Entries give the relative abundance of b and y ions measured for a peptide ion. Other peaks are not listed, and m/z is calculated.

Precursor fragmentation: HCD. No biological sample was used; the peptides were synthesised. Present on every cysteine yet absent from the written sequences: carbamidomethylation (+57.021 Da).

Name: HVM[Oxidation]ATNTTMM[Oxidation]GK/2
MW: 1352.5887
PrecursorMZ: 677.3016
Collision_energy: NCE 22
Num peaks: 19
204.134 100 y2
237.135 999 b2
351.170 80 y3
384.170 100 b3
455.207 50 b4
482.210 70 y4
502.220 40 b9(2+)
583.258 80 y5
608.772 240 y11(2+)
670.298 90 b6
798.348 70 y7
872.393 60 b8
899.396 130 y8
970.433 160 y9
1003.434 80 b9
1117.469 949 y10
1150.469 100 b10
1207.490 50 b11
1216.537 110 y11

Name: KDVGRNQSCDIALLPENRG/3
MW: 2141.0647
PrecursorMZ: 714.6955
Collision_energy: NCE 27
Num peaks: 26
244.129 50 b2
286.643 130 y5(2+)
343.185 40 y6(2+)
346.183 70 y3
399.714 10 b7(2+)
443.230 20 b8(2+)
475.226 20 y4
523.246 30 b9(2+)
572.279 999 y5
580.759 440 b10(2+)
637.301 380 b11(2+)
672.820 529 b12(2+)
685.363 300 y6
729.362 639 b13(2+)
785.904 450 b14(2+)
798.447 280 y7
869.484 290 y8
898.952 20 b16(2+)
900.445 50 y16(2+)
949.979 100 y17(2+)
982.568 60 y9
1007.492 130 y18(2+)
1097.595 20 y10
1160.511 30 b10
1273.595 10 b11
1344.658 30 y12

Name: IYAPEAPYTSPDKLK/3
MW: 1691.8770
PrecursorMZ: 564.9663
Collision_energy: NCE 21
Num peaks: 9
277.155 280 b2
348.192 130 b3
524.787 20 y9(2+)
560.306 20 y10(2+)
624.827 10 y11(2+)
673.354 629 y12(2+)
708.872 999 y13(2+)
790.404 230 y14(2+)
1048.567 20 y9

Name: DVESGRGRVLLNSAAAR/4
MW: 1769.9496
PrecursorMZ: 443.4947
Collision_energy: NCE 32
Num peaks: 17
159.100 10 y3(2+)
175.119 150 y1
215.103 70 b2
246.156 90 y2
317.193 350 y3
388.230 100 y4
475.262 90 y5
476.611 150 y14(3+)
519.625 999 y15(3+)
535.291 50 b10(2+)
552.648 70 y16(3+)
589.305 70 y6
591.833 90 b11(2+)
648.855 160 b12(2+)
692.371 100 b13(2+)
702.389 20 y7
727.889 10 b14(2+)

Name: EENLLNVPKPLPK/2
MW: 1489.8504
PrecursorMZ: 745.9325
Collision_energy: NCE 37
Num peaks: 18
147.113 110 y1
244.166 999 y2
259.092 320 b2
357.250 60 y3
373.135 559 b3
454.302 779 y4
486.219 160 b4
503.326 20 y9(2+)
582.397 80 y5
599.304 40 b5
679.450 799 y6
713.346 20 b6
778.519 160 y7
812.415 30 b7
892.561 350 y8
1005.646 280 y9
1118.730 60 y10
1232.772 40 y11

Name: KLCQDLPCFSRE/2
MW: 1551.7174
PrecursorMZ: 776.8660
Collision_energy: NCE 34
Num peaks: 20
242.186 90 b2
304.162 40 y2
391.194 80 y3
398.176 30 y6(2+)
402.217 60 b3
530.276 20 b4
538.262 70 y4
645.302 120 b5
656.276 20 y10(2+)
698.293 70 y5
703.339 20 b11(2+)
758.387 80 b6
795.345 999 y6
908.429 529 y7
1015.470 10 b8
1023.456 260 y8
1151.515 190 y9
1162.538 10 b9
1311.546 310 y10
1424.630 120 y11

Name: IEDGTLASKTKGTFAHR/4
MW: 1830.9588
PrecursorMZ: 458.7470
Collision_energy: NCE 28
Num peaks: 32
175.119 146 y1
243.134 346 b2
265.645 27 y4(2+)
312.178 53 y2
316.169 27 y5(2+)
344.680 67 y6(2+)
358.161 27 b3
378.212 13 y10(3+)
383.215 107 y3
401.891 53 y11(3+)
408.727 53 y7(2+)
439.586 133 y12(3+)
458.243 253 b9(2+)
459.251 453 y8(2+)
473.269 93 y13(3+)
492.276 293 y14(3+)
516.230 27 b5
523.299 107 y9(2+)
530.283 133 y4
530.618 986 y15(3+)
553.290 27 b16(3+)
566.815 519 y10(2+)
573.632 639 y16(3+)
602.333 999 y11(2+)
631.331 53 y5
658.875 493 y12(2+)
688.353 226 y6
709.399 93 y13(2+)
737.910 200 y14(2+)
795.423 67 y15(2+)
816.448 40 y7
917.495 67 y8

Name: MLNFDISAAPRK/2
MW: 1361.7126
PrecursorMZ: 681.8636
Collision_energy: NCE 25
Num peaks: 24
147.113 60 y1
245.132 340 b2
359.175 450 b3
400.267 320 y3
429.246 20 y8(2+)
471.304 250 y4
502.780 50 y9(2+)
506.243 140 b4
542.341 230 y5
559.801 729 y10(2+)
608.811 10 b11(2+)
616.343 250 y11(2+)
621.270 330 b5
629.373 999 y6
734.354 100 b6
742.457 500 y7
821.386 30 b7
857.484 639 y8
892.423 30 b8
963.460 40 b9
1004.552 380 y9
1118.595 579 y10
1216.614 20 b11
1231.679 40 y11

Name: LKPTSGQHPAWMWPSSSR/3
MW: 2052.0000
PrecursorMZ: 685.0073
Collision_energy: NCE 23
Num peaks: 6
242.186 196 b2
533.268 39 y5
602.782 39 y10(2+)
719.347 20 y6
906.418 999 y16(2+)
1204.557 20 y10

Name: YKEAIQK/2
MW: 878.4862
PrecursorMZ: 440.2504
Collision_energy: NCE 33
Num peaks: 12
147.113 470 y1
275.171 370 y2
292.166 190 b2
358.719 220 y6(2+)
388.255 190 y3
421.208 140 b3
459.293 320 y4
492.245 90 b4
588.335 999 y5
605.329 100 b5
716.430 390 y6
733.388 30 b6

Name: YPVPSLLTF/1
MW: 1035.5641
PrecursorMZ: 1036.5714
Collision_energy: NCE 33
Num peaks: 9
166.086 70 y1
261.123 200 b2
267.134 340 y2
360.192 210 b3
457.245 110 b4
657.361 829 b6
677.387 999 y6
770.445 819 b7
871.492 240 b8

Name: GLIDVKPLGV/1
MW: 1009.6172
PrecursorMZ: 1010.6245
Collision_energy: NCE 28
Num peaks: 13
171.113 100 b2
284.197 130 b3
385.245 200 y4
399.224 889 b4
498.292 999 b5
513.340 519 y5
612.408 300 y6
626.387 90 b6
723.440 90 b7
727.435 70 y7
836.524 200 b8
840.519 30 y8
893.545 100 b9

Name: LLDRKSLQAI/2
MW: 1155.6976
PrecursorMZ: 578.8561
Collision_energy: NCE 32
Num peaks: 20
132.102 839 y1
203.139 619 y2
227.175 539 b2
331.198 150 y3
342.202 140 b3
357.219 110 b6(2+)
408.259 140 y7(2+)
413.761 170 b7(2+)
477.790 380 b8(2+)
498.303 220 b4
513.309 669 b9(2+)
522.314 999 y9(2+)
626.398 360 b5
713.430 559 b6
815.510 110 y7
826.515 689 b7
930.537 629 y8
954.573 939 b8
1025.610 260 b9
1043.621 290 y9

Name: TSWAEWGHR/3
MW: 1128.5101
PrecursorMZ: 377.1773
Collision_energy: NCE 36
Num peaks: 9
156.593 30 y2(2+)
175.119 999 y1
185.103 70 y3(2+)
189.087 90 b2
312.178 180 y2
369.199 599 y3
555.279 699 y4
684.321 320 y5
755.358 519 y6